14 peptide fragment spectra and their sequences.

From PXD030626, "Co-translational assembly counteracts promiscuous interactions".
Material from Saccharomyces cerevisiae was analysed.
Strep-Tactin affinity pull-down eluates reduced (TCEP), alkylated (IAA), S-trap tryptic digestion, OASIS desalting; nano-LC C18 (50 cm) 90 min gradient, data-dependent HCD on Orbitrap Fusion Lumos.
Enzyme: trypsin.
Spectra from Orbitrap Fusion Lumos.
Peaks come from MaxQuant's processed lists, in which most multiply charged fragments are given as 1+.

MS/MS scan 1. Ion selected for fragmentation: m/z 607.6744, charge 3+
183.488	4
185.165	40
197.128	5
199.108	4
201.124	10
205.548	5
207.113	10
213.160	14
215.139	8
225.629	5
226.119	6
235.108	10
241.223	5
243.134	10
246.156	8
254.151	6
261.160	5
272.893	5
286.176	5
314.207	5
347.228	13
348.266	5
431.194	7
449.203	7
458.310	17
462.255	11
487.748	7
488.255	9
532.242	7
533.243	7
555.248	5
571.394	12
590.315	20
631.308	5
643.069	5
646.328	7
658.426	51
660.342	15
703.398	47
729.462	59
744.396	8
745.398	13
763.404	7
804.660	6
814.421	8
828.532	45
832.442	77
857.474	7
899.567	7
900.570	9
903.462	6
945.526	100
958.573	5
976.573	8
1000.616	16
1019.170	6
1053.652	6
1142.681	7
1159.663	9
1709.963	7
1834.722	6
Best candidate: VITAFETIIELQDSLK isolated at M+1
Conf.: confident, 99%
Peak assignments: 347.228 y3, 462.255 y4, 590.315 y5, 703.398 y6, 832.442 y7, 945.526 y8, 1159.663 y10, 213.160 b2, 314.207 b3, 745.398 y13-NH3^2, 744.396 b7-H2O, 857.474 b8-H2O, 185.165 a2, 197.128 IT-H2O internal, 201.124 SL internal, 215.139 IT internal, 243.134 IE internal, 286.176 ITA internal, 449.203 TAFE internal

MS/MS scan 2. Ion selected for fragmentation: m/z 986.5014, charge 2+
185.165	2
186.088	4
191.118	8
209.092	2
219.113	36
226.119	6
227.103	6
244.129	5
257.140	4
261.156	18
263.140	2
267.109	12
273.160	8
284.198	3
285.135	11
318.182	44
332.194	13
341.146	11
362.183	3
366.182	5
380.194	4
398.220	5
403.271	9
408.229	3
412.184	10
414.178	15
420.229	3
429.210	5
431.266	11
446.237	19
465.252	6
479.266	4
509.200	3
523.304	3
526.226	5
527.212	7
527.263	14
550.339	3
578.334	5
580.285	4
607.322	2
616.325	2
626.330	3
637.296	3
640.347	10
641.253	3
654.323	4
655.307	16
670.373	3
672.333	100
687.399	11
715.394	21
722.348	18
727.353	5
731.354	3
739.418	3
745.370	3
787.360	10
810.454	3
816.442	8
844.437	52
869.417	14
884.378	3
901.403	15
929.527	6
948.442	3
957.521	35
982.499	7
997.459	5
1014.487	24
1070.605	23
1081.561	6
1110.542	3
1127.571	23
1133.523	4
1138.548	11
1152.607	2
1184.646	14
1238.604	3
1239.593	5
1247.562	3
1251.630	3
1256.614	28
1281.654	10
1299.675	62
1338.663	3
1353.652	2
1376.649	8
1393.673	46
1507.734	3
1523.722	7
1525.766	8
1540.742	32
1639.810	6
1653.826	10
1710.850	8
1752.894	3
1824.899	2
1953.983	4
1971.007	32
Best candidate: FAVIFHEILNDPENANK isolated at M+1
Conf.: confident, 99%
Peak assignments: 261.156 y2, 332.194 y3, 446.237 y4, 672.333 y6, 787.360 y7, 901.403 y8, 1014.487 y9, 1127.571 y10, 1256.614 y11, 1393.673 y12, 1540.742 y13, 1653.826 y14, 1752.894 y15, 219.113 b2, 318.182 b3, 431.266 b4, 578.334 b5, 715.394 b6, 844.437 b7, 957.521 b8, 479.266 b8^2, 1070.605 b9, 1184.646 b10, 1299.675 b11, 1525.766 b13, 1639.810 b14, 1710.850 b15, 1824.899 b16, 244.129 y2-NH3, 429.210 y4-NH3, 654.323 y6-H2O, 655.307 y6-NH3, 884.378 y8-NH3, 997.459 y9-NH3, 1110.542 y10-NH3, 1238.604 y11-H2O, 1239.593 y11-NH3, 1376.649 y12-NH3, 1523.722 y13-NH3, 1281.654 b11-H2O, 191.118 a2, 403.271 a4, 550.339 a5, 687.399 a6, 816.442 a7, 929.527 a8, 1971.007 parent, 186.088 NA internal, 209.092 PE-H2O internal, 227.103 PE internal, 257.140 FH-CO internal, 267.109 HE internal, 284.198 AVI internal, 285.135 FH internal, 341.146 PEN internal, 362.183 HEI-H2O internal, 380.194 HEI internal, 398.220 IFH internal, 412.184 PENA internal, 414.178 FHE internal, 526.226 PENAN internal, 527.263 IFHE internal

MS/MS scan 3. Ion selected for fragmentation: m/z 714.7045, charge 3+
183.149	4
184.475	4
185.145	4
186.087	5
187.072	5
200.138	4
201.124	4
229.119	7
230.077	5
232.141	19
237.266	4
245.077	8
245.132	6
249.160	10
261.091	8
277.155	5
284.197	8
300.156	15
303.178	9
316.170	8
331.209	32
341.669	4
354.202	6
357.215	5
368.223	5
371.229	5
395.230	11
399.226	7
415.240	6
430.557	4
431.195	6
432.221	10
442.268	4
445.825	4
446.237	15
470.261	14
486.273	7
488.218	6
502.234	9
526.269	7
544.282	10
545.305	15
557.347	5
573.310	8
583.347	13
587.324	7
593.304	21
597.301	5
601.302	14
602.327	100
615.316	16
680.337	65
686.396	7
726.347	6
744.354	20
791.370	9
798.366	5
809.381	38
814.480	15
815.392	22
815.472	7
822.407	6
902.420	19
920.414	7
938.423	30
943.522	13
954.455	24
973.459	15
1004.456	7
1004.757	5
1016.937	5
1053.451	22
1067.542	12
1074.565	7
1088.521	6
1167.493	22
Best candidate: IYTNSFIDIMEVLGIEAGR isolated at M+1
Conf.: confident, 99%
Peak assignments: 232.141 y2, 303.178 y3, 432.221 y4, 545.305 y5, 602.327 y6, 814.480 y8, 943.522 y9, 1074.565 y10, 277.155 b2, 726.347 b6, 954.455 b8, 1067.542 b9, 399.226 y8-NH3^2, 822.407 b7-NH3, 249.160 a2, 284.197 LGI internal, 300.156 GIE internal

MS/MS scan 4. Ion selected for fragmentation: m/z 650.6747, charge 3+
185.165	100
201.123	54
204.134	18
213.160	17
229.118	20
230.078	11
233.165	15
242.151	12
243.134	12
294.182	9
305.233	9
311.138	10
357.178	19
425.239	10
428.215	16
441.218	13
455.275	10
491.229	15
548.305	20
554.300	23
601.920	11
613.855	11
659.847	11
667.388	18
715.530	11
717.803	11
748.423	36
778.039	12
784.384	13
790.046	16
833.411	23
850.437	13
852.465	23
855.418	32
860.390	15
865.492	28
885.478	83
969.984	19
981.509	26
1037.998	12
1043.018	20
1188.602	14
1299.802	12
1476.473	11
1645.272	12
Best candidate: QDIIGQEALENALLM(+15.99)FK isolated at M+1
Conf.: confident, 99%
Peak assignments: 294.182 y2, 441.218 y3, 554.300 y4, 667.388 y5, 852.465 y7, 981.509 y8, 357.178 b3, 784.384 b7, 855.418 b8

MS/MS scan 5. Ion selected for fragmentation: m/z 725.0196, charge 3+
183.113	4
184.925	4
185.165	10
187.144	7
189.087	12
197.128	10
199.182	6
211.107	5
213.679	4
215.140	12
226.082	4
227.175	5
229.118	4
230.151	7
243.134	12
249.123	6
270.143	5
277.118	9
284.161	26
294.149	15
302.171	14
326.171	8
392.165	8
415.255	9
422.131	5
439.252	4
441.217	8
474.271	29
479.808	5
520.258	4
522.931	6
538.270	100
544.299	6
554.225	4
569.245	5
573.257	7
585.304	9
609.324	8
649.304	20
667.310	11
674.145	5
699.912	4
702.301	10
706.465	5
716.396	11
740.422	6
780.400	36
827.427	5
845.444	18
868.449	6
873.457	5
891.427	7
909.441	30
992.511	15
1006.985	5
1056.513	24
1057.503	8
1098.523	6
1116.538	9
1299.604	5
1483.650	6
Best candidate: STILETLDNEFELEPFM(+15.99)K isolated at M+1
Conf.: confident, 99%
Peak assignments: 294.149 y2, 441.217 y3, 538.270 y4, 667.310 y5, 780.400 y6, 909.441 y7, 1056.513 y8, 1299.604 y10, 189.087 b2, 302.171 b3, 415.255 b4, 544.299 b5, 873.457 b8, 1116.538 b10, 230.151 y2-CH4SO, 474.271 y4-CH4SO, 520.258 y4-H2O, 649.304 y5-H2O, 716.396 y6-CH4SO, 845.444 y7-CH4SO, 891.427 y7-H2O, 992.511 y8-CH4SO, 284.161 b3-H2O, 740.422 b7-H2O, 1098.523 b10-H2O, 187.144 TI-CO internal, 197.128 TI-H2O internal, 199.182 IL-CO internal, 215.140 TI internal, 227.175 IL internal, 229.118 LD internal, 243.134 LE internal, 249.123 EF-CO internal, 277.118 EF internal, 392.165 PFM(+15.99) internal

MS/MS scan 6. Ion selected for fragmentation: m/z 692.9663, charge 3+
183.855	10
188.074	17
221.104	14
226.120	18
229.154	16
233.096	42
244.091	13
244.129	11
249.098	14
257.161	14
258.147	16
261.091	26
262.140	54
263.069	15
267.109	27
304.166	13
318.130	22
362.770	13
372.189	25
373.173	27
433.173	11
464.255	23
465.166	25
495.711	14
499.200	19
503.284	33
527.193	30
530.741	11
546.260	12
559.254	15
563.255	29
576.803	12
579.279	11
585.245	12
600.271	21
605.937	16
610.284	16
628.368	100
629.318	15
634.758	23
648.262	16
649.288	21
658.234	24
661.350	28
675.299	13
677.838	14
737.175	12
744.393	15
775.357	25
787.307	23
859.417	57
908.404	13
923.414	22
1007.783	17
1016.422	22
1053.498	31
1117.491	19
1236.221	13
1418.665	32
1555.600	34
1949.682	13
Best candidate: MEEHMSTLGHDM(+15.99)SALQDK isolated at M+1
Conf.: confident, 99%
Peak assignments: 262.140 y2, 503.284 y4, 661.350 y6, 923.414 y8, 530.741 y9^2, 1117.491 y10, 559.254 y10^2, 1418.665 y13, 775.357 y14^2, 908.404 y16^2, 605.937 y16^3, 261.091 b2, 527.193 b4, 658.234 b5, 1016.422 b9, 634.758 b11^2, 787.307 b14^2, 244.129 y2-H2O, 372.189 y3-H2O, 373.173 y3-NH3, 744.393 y7-CH4SO, 859.417 y8-CH4SO, 1053.498 y10-CH4SO, 1555.600 b14-H2O, 233.096 a2, 499.200 a4, 244.091 QD internal, 249.098 EH-H2O internal, 263.069 DM(+15.99) internal, 267.109 EH internal

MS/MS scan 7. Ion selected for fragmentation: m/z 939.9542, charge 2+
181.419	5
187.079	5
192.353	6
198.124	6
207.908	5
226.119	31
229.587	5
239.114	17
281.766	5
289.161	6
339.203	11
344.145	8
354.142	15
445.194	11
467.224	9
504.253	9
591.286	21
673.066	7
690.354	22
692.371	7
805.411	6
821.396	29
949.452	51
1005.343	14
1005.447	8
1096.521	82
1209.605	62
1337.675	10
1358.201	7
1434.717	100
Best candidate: IDDTPQLFQMVSSQNR
Conf.: confident, 99%
Peak assignments: 289.161 y2, 504.253 y4, 591.286 y5, 690.354 y6, 821.396 y7, 949.452 y8, 1096.521 y9, 1209.605 y10, 1337.675 y11, 1434.717 y12, 344.145 b3, 445.194 b4, 198.124 PQ-CO internal, 226.119 PQ internal, 339.203 PQL internal

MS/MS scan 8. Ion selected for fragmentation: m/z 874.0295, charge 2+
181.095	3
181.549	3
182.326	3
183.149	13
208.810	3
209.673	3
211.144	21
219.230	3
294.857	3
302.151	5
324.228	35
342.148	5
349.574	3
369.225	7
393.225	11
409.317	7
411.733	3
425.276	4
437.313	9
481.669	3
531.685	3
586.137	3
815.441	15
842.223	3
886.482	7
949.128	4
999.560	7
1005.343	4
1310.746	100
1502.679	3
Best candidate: PILIPTLLAPPIDAFR
Conf.: probable, 90%
Peak assignments: 393.225 y3, 815.441 y7, 886.482 y8, 999.560 y9, 1310.746 y12, 211.144 b2, 324.228 b3, 437.313 b4, 183.149 a2, 409.317 a4, 425.276 LIPT internal

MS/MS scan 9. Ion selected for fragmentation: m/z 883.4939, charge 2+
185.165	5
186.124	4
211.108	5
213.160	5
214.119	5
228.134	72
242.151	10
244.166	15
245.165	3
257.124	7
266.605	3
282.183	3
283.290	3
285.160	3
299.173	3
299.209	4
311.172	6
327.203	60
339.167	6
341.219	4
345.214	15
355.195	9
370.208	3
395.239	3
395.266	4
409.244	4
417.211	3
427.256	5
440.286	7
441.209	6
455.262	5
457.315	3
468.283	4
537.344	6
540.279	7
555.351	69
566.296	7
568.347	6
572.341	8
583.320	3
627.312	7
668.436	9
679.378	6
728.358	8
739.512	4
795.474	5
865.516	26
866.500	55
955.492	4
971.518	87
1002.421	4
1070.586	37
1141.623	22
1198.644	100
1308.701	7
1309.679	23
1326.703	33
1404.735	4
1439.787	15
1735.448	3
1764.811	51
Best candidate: LNVLQGAVSPSQQVTPK
Conf.: confident, 99%
Peak assignments: 244.166 y2, 345.214 y3, 572.341 y5, 971.518 y9, 1070.586 y10, 1141.623 y11, 1198.644 y12, 1326.703 y13, 1439.787 y14, 228.134 b2, 327.203 b3, 440.286 b4, 568.347 b5, 795.474 b8, 427.256 y4-NH3, 1308.701 y13-H2O, 1309.679 y13-NH3, 211.108 b2-NH3, 679.378 b7-NH3, 299.209 a3, 185.165 VL-CO internal, 186.124 NV-CO internal, 213.160 VL internal, 214.119 NV internal, 242.151 LQ internal, 257.124 QQ internal, 299.173 LQG internal, 341.219 VLQ internal, 370.208 LQGA internal, 441.209 PSQQ internal, 455.262 NVLQ internal, 540.279 PSQQV internal

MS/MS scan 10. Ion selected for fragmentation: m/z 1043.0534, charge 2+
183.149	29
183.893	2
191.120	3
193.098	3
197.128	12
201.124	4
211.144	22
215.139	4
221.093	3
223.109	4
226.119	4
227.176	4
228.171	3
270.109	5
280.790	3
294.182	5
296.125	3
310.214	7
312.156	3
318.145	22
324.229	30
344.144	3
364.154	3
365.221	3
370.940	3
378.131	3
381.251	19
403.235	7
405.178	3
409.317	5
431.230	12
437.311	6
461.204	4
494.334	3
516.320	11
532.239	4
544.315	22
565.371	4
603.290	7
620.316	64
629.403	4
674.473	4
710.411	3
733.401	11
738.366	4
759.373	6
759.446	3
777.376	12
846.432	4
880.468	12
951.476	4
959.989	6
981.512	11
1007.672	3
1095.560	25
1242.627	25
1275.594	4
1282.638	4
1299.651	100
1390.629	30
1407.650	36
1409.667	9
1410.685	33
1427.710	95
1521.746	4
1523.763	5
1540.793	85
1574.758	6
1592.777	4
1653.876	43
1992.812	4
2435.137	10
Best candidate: GYPILIQGFNTFLPQGYR isolated at M+1
Conf.: confident, 99%
Peak assignments: 620.316 y5, 733.401 y6, 880.468 y7, 981.512 y8, 1095.560 y9, 1242.627 y10, 1299.651 y11, 1427.710 y12, 1540.793 y13, 1653.876 y14, 221.093 b2, 318.145 b3, 431.230 b4, 544.315 b5, 603.290 y5-NH3, 1410.685 y12-NH3, 1523.763 y13-NH3, 193.098 a2, 403.235 a4, 516.320 a5, 183.149 PI-CO internal, 211.144 PI internal, 226.119 PQ internal, 227.176 IL internal, 324.229 PIL internal, 437.311 PILI internal, 565.371 PILIQ internal

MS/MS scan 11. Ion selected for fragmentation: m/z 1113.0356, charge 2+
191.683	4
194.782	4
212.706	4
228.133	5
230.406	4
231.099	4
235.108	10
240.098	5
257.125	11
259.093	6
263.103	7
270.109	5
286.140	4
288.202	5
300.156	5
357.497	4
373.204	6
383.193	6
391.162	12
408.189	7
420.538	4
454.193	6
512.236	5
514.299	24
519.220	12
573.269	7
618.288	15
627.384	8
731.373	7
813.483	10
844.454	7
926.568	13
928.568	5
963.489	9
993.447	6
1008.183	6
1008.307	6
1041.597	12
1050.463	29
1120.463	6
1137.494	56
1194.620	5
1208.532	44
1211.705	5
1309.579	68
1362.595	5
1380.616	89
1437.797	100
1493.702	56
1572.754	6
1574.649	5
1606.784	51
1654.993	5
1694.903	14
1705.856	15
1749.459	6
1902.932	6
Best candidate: DFQQVLLATASGNNSSWTER isolated at M+1
Conf.: confident, 99%
Peak assignments: 993.447 y8, 1050.463 y9, 1137.494 y10, 1208.532 y11, 1309.579 y12, 1380.616 y13, 1493.702 y14, 1606.784 y15, 1705.856 y16, 263.103 b2, 391.162 b3, 519.220 b4, 618.288 b5, 731.373 b6, 844.454 b7, 1120.463 y10-NH3, 1362.595 y13-H2O, 235.108 a2, 228.133 QV internal, 231.099 TE internal, 257.125 QQ internal

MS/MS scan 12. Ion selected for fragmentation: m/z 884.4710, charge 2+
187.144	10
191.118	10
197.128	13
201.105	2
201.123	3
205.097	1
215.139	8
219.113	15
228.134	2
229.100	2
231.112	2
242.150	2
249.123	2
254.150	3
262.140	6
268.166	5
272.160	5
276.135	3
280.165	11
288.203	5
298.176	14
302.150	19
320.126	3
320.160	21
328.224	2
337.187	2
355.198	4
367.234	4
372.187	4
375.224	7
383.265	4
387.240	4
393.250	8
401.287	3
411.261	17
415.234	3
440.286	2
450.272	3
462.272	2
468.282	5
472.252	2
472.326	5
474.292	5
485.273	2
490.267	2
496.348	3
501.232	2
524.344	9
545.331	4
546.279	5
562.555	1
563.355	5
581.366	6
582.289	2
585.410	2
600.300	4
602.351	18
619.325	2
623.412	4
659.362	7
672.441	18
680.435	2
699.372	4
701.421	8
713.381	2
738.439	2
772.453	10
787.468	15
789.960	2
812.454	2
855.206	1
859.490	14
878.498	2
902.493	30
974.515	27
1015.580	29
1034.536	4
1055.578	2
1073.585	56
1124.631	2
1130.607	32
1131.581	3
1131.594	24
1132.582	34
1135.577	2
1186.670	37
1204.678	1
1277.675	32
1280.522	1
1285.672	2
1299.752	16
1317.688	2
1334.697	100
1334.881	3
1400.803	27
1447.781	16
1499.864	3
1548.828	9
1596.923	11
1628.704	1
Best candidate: AFTLGFDLDDSIALLR isolated at M+1
Conf.: confident, 99%
Peak assignments: 288.203 y2, 401.287 y3, 472.326 y4, 585.410 y5, 672.441 y6, 787.468 y7, 902.493 y8, 1015.580 y9, 1130.607 y10, 1277.675 y11, 1334.697 y12, 1447.781 y13, 1548.828 y14, 219.113 b2, 320.160 b3, 490.267 b5, 201.105 b2-H2O, 302.150 b3-H2O, 415.234 b4-H2O, 472.252 b5-H2O, 619.325 b6-H2O, 191.118 a2, 462.272 a5, 187.144 TL-CO internal, 197.128 TL-H2O internal, 201.123 SI internal, 205.097 GF internal, 215.139 TL internal, 231.112 FT-H2O internal, 249.123 FT internal, 254.150 TLG-H2O internal, 272.160 TLG internal, 320.126 GFD internal

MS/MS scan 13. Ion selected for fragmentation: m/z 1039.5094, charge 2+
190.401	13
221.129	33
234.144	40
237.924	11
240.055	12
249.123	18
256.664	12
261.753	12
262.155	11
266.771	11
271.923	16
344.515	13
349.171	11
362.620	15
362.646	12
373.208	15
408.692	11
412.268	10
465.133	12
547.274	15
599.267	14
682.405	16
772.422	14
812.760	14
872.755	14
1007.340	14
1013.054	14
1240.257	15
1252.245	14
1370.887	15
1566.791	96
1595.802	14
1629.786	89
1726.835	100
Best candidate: TFTPPPITNFTM(+15.99)ISYDSK isolated at M+2
Conf.: probable, 85%
Peak assignments: 234.144 y2, 349.171 y3, 599.267 y5, 1629.786 y14, 1726.835 y15, 249.123 b2, 221.129 a2

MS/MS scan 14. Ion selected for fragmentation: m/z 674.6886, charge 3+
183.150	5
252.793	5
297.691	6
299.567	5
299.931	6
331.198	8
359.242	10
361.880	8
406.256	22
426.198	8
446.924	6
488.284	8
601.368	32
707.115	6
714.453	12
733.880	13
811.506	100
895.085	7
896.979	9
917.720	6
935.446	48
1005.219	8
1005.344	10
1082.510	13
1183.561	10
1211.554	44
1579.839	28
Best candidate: TGANVIEIDFEPLLELAR, carrying a sodium ion in place of a proton (+21.982 Da) at an undetermined site
Conf.: probable, 90%
Peak assignments: 359.242 y3, 488.284 y4, 601.368 y5, 714.453 y6, 811.506 y7, 406.256 y7^2, 733.880 y12^2, 1579.839 y13, 896.979 y15^2, 935.446 b9, 1082.510 b10, 1211.554 b11, 426.198 b5-NH3, 1183.561 a11